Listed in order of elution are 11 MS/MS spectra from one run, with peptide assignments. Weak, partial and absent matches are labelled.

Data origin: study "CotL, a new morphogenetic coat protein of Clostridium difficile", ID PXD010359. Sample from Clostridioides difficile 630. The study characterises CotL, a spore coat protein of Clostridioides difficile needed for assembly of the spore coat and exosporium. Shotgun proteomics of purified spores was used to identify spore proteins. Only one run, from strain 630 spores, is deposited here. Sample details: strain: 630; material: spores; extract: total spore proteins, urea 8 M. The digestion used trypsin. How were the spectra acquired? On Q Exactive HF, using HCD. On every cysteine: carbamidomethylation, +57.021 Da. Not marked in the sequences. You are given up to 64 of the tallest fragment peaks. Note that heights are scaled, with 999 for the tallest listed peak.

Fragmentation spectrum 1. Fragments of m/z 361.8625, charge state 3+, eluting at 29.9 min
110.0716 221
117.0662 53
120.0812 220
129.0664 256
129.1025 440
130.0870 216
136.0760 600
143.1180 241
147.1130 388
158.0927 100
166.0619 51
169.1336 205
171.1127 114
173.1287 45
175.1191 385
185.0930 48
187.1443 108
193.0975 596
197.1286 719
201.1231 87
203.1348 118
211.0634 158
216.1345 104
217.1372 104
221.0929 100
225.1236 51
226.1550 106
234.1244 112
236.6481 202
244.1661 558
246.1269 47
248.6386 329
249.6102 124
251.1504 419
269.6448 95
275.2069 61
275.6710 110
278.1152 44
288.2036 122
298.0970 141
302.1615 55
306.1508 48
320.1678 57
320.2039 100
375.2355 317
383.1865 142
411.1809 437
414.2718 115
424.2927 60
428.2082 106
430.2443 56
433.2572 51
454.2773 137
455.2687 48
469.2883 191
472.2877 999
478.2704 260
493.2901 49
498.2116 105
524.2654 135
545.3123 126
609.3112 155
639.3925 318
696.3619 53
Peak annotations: y1 at 175.1191 | y2 at 288.2036 | y3 at 375.2355 | y4 at 472.2877 | y4++ at 236.6481 | b2 at 251.1504 | b3 at 411.1809 | b4 at 524.2654 | b5++ at 306.1508 | y1-NH3 at 158.0927 | y4-H2O at 454.2773 | a3 at 383.1865 | int HCIS at 498.2116 | H immonium at 110.0716
Potential peptides:
1) IHCISPSIR at M+1 (confidence 90%)
Modified residues: only the fixed ones
Protein: Bifunctional carbon monoxide dehydrogenase/acetyl-CoA synthase, methyltransferase subunit (CD630_07270, Q189S6)
Organism: Clostridioides difficile

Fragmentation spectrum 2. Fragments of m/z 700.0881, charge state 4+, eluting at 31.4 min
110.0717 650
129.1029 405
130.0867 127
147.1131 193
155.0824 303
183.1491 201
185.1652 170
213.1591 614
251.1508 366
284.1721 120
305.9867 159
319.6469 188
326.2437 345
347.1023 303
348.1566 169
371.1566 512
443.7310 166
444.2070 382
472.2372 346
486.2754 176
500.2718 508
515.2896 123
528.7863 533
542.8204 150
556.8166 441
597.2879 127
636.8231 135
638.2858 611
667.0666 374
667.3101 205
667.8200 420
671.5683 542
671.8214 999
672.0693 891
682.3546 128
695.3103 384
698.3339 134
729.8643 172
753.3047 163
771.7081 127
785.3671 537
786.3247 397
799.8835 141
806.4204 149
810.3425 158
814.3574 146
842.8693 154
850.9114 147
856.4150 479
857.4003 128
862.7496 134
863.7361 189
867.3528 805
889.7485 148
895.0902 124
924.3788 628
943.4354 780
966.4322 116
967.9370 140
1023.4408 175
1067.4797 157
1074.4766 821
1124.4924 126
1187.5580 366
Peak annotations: nothing assigned
Potential peptides: no peptide assigned

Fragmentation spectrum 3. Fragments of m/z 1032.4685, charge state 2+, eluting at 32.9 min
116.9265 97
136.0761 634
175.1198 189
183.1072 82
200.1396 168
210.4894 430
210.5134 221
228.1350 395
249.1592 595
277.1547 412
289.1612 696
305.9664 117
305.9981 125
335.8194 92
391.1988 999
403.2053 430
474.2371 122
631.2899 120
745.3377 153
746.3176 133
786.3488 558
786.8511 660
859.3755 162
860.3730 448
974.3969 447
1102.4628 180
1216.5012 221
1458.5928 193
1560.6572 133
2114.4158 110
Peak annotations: y1 at 175.1198 | y2 at 289.1612 | y3 at 403.2053 | y5 at 631.2899 | y6 at 745.3377 | y7 at 859.3755 | y8 at 974.3969 | y9 at 1102.4628 | y10 at 1216.5012 | y12 at 1458.5928 | b2 at 277.1547 | b3 at 391.1988 | a2 at 249.1592 | int IN-CO at 200.1396 | int IN at 228.1350 | Y immonium at 136.0761 | y7 isotope at 860.3730
Potential peptides:
1) YINLTNQNQN(deam)NNNNNNR at M+1 (confidence 50%)
2) YINLTNQNQNNN(deam)NNNNR at M+1 (confidence 25%)
3) YINLTNQNQNN(deam)NNNNNR at M+1 (confidence 10%)
Protein: RNA-binding protein Hfq (hfq, Q187T2)
Organism: Clostridioides difficile

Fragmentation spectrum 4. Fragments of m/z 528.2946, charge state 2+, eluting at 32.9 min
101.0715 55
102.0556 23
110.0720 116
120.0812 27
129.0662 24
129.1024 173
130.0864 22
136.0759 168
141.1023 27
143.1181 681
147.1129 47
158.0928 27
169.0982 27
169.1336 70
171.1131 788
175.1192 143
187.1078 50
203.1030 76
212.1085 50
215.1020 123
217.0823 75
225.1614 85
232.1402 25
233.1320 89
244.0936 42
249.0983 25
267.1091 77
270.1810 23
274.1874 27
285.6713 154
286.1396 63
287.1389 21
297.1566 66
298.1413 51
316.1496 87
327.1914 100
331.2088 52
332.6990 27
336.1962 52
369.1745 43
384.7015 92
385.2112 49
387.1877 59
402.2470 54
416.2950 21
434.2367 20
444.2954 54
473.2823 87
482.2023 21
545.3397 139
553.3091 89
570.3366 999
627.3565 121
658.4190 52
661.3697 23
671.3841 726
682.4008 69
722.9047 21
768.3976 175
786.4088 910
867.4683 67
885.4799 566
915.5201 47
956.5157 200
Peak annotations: y1 at 175.1192 | y2 at 274.1874 | y3 at 402.2470 | y4 at 473.2823 | y5 at 570.3366 | y5++ at 285.6713 | y6 at 671.3841 | y6++ at 336.1962 | y7 at 786.4088 | y8 at 885.4799 | y9 at 956.5157 | b2 at 171.1131 | b3 at 270.1810 | b4 at 385.2112 | y1-NH3 at 158.0928 | y5-NH3 at 553.3091 | y6-H2O++ at 327.1914 | y7-H2O at 768.3976 | y7-H2O++ at 384.7015 | y8-H2O at 867.4683 | y8-H2O++ at 434.2367 | a2 at 143.1181 | int PA-CO at 141.1023 | int PA at 169.0982 | int VD-CO at 187.1078 | int VD at 215.1020 | int DT at 217.0823 | int AVD at 286.1396 | int PAQ at 297.1566 | int VDT-H2O at 298.1413 | int VDT at 316.1496 | int AVDT at 387.1877 | Q immonium at 101.0715
Potential peptides:
1) VAVDTPAQVR (confidence 75%)

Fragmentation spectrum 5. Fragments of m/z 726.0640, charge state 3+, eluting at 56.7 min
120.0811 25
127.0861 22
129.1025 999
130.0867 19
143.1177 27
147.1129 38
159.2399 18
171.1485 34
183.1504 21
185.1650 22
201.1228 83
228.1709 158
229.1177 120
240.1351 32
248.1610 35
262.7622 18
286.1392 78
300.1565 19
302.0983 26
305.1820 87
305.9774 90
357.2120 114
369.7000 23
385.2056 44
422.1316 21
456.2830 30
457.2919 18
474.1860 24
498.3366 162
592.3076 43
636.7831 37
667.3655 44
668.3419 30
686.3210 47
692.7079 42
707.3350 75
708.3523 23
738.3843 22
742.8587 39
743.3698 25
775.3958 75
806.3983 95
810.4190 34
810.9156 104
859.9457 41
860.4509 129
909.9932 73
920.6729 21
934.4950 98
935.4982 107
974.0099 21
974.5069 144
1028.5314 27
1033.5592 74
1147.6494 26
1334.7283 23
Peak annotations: y1 at 147.1129 | y2 at 248.1610 | y3 at 305.1820 | y5 at 592.3076 | y6 at 707.3350 | y7 at 806.3983 | y8 at 934.4950 | y9 at 1033.5592 | y15++ at 810.4190 | y16++ at 859.9457 | y18++ at 974.0099 | b2 at 228.1709 | b3 at 357.2120 | b4 at 456.2830 | b10 at 1028.5314 | b17++ at 935.4982 | y1-H2O at 129.1025 | y1-NH3 at 130.0867 | int GEI at 300.1565 | int DGE at 302.0983 | y15++ isotope at 810.9156 | y16++ isotope at 860.4509 | y18++ isotope at 974.5069
Potential peptides:
1) VKEVVATDGEIVKVDTWGTK at M+2 (confidence 99%)
Modified residues: none
Protein: Small ribosomal subunit protein bS6 (rpsF, Q181R5)
Organism: Clostridioides difficile

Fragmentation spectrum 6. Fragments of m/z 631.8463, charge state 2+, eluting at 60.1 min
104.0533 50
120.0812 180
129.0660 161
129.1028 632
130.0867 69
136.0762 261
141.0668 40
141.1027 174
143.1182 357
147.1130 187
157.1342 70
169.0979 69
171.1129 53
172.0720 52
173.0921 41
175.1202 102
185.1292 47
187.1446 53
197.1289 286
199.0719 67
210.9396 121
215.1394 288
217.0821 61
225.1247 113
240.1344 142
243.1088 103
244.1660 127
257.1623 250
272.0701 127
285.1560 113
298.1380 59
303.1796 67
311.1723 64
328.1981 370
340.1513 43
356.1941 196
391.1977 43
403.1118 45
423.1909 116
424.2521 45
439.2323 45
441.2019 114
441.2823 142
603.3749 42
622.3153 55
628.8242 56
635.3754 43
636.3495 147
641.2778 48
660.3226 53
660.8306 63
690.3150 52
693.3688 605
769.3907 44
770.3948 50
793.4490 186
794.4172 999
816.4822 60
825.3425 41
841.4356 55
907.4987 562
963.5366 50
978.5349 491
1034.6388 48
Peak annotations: y1 at 175.1202 | y3 at 303.1796 | y6 at 636.3495 | y7 at 693.3688 | y8 at 794.4172 | y9 at 907.4987 | y10 at 978.5349 | b3 at 172.0720 | b4 at 285.1560 | b5 at 356.1941 | a4 at 257.1623 | a5 at 328.1981 | int GGYI at 391.1977 | Y immonium at 136.0762
Potential peptides:
1) GGGLALTGGYIAGR (confidence 99%)
Modified residues: none
Protein: Aluminum resistance protein (CD630_19730, Q187T3)
Organism: Clostridioides difficile

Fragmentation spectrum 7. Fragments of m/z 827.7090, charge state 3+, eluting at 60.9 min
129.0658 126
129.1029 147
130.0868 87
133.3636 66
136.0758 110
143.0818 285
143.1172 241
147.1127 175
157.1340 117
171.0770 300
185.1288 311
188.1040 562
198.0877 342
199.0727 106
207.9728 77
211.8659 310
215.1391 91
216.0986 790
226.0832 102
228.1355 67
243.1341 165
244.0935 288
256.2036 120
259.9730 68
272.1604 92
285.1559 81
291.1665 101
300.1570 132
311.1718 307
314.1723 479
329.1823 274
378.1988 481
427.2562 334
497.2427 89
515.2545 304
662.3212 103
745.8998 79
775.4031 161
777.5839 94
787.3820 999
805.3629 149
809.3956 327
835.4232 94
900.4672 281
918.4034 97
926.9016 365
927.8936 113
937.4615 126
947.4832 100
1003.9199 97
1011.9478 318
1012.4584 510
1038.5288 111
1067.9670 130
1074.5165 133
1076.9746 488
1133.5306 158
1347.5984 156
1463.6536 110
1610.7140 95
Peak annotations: y1 at 147.1127 | y3 at 291.1665 | y4 at 378.1988 | y6 at 662.3212 | y7 at 809.3956 | y8 at 937.4615 | y9 at 1074.5165 | y12 at 1347.5984 | y14++ at 805.3629 | y16++ at 926.9016 | y18++ at 1011.9478 | b2 at 216.0986 | b3 at 329.1823 | b5 at 515.2545 | b10 at 1133.5306 | y1-H2O at 129.1029 | y1-NH3 at 130.0868 | y19-NH3++ at 1067.9670 | b2-H2O at 198.0877 | b2-NH3 at 199.0727 | b3-H2O at 311.1718 | b5-H2O at 497.2427 | a2 at 188.1040 | int TL at 215.1391 | int NE-H2O at 226.0832 | int IN at 228.1355 | int LE at 243.1341 | int NE at 244.0935 | int GIN at 285.1559 | int LEG at 300.1570 | y18++ isotope at 1012.4584
Potential peptides:
1) NTLEGINEFDGSEHQFFHSGSK at M+1 (confidence 98%)
Modified residues: none
Protein: 1,4-alpha-glucan branching enzyme (glgB, Q182L3)
Organism: Clostridioides difficile

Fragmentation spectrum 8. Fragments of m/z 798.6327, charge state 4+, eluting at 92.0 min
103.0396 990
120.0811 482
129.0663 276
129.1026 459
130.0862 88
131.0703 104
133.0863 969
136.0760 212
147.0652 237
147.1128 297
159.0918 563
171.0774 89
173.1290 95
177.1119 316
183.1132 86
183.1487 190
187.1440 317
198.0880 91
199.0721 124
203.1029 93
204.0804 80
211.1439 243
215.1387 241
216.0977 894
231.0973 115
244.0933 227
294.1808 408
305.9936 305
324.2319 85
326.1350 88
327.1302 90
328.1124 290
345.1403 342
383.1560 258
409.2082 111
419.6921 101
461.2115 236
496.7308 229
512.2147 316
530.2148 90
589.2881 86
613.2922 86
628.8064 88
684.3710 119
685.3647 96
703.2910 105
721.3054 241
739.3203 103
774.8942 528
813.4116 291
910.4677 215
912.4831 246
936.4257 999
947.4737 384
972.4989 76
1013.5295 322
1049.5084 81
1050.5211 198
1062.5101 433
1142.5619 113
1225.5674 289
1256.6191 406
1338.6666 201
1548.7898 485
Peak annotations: y1 at 147.1128 | y2 at 294.1808 | y3 at 409.2082 | y5 at 684.3710 | y6 at 813.4116 | y7 at 912.4831 | y8 at 1013.5295 | y9 at 1142.5619 | y10 at 1256.6191 | y10++ at 628.8064 | b2 at 216.0977 | b3 at 345.1403 | y1-H2O at 129.1026 | y1-NH3 at 130.0862 | b2-H2O at 198.0880 | b2-NH3 at 199.0721 | b3-H2O at 327.1302 | b3-NH3 at 328.1124 | F immonium at 120.0811
Potential peptides:
1) TNEMTDSNIKNITEETLNETVEFKDFK at M+1 (confidence 85%)
Modified residues: none
Protein: Spore coat protein CotB (cotB, Q18C29)
Organism: Clostridioides difficile

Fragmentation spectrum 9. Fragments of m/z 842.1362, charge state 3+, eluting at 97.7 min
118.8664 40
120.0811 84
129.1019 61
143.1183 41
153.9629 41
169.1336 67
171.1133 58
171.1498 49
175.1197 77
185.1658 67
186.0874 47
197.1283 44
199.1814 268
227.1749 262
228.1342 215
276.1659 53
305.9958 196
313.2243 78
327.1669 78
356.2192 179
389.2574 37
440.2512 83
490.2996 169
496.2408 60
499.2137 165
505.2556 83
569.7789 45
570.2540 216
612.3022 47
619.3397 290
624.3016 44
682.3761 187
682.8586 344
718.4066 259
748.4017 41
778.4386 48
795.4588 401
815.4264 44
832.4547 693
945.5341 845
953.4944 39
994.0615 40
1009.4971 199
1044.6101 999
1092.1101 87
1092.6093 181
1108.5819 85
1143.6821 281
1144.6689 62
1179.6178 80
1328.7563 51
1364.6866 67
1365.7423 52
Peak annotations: y6 at 718.4066 | y18++ at 994.0615 | y20++ at 1092.1101 | b2 at 171.1133 | b3 at 228.1342 | b12++ at 619.3397 | y1-H2O at 129.1019 | a2 at 143.1183 | y20++ isotope at 1092.6093
Potential peptides:
1) IGGLPVVDSENRVVGIISETDILK at M+1 (confidence 50%)
2) IGGLPVVDSEN(deam)RVVGIISETDILK (confidence 10%)
Deamidation and a 13C precursor both add about 1 Da.

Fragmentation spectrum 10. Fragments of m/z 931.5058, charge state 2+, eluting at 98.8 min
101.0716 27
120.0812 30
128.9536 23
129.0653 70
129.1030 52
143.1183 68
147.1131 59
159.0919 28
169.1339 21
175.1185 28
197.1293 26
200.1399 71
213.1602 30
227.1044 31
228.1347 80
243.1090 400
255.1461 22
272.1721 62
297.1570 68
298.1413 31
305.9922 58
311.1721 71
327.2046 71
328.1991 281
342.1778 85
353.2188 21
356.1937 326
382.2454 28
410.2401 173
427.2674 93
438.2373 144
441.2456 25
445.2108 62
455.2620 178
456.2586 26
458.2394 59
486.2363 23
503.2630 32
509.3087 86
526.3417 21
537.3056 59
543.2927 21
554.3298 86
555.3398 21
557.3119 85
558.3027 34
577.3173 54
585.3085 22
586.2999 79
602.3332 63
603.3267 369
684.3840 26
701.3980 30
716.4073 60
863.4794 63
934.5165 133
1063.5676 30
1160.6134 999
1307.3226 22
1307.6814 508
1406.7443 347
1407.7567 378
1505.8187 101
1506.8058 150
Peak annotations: y1 at 175.1185 | y2 at 272.1721 | y5 at 603.3267 | y6 at 716.4073 | y7 at 863.4794 | y8 at 934.5165 | y9 at 1063.5676 | y10 at 1160.6134 | y11 at 1307.6814 | y12 at 1406.7443 | y13 at 1505.8187 | b2 at 129.0653 | b3 at 243.1090 | b4 at 356.1937 | b5 at 455.2620 | b6 at 554.3298 | b7 at 701.3980 | y2-NH3 at 255.1461 | y5-NH3 at 586.2999 | b5-NH3 at 438.2373 | b6-NH3 at 537.3056 | a2 at 101.0716 | a4 at 328.1991 | a5 at 427.2674 | int NI-CO at 200.1399 | int IV at 213.1602 | int PE at 227.1044 | int NI at 228.1347 | int PEA at 298.1413 | int NIV at 327.2046 | int FPEA at 445.2108 | F immonium at 120.0812 | y12 isotope at 1407.7567
Potential peptides:
1) GANIVVFPEAFIPAYPR at M+1 (confidence 99%)
Modified residues: none
Protein: Nitrilase (Carbon-nitrogen hydrolase) (CD630_28420, Q183S8)
Organism: Clostridioides difficile

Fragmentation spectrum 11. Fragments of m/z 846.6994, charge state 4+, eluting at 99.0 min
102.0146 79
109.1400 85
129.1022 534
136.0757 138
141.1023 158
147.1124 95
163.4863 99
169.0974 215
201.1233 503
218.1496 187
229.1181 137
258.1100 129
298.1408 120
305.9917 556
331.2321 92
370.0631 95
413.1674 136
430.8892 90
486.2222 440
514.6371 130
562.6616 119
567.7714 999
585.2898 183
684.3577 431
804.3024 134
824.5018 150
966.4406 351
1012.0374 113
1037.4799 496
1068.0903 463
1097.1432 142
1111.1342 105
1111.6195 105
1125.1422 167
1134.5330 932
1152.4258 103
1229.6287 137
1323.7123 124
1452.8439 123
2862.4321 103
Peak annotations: y1 at 147.1124 | y2 at 218.1496 | y3 at 331.2321 | y8 at 966.4406 | y9 at 1037.4799 | y10 at 1134.5330 | y10++ at 567.7714 | b2 at 229.1181 | b4 at 486.2222 | b5 at 585.2898 | b6 at 684.3577 | b20++ at 1068.0903 | y1-H2O at 129.1022 | a2 at 201.1233 | int PA-CO at 141.1023 | int PA at 169.0974 | int QE at 258.1100 | int PAE at 298.1408 | int PAED at 413.1674
Potential peptides:
1) DLQEVVLKGEEAITVRPGSLLPAEDFDEIAK at M+2 (confidence 90%)
Modified residues: none
Protein: Pyruvate carboxylase (pycA, Q18CA4)
Organism: Clostridioides difficile